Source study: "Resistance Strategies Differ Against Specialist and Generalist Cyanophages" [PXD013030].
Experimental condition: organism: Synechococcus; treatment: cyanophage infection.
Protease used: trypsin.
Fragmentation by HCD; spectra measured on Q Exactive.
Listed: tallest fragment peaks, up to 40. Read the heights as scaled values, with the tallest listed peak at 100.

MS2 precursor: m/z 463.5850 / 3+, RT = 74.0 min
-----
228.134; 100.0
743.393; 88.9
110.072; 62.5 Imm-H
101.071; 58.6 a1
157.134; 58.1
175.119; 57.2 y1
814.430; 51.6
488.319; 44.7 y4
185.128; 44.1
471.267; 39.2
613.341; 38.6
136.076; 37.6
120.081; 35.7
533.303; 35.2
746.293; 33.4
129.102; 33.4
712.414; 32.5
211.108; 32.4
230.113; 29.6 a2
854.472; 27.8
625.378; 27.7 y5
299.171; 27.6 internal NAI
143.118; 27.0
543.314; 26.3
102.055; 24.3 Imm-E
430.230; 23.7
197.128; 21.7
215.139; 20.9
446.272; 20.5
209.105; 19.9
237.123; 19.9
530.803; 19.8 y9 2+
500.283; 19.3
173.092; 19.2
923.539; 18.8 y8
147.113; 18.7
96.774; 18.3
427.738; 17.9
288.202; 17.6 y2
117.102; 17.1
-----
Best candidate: [Carbamidomethyl]-AEAHNAIHSLIR, about even; AE[Carbamidomethyl]AHNAIHSLIR, less likely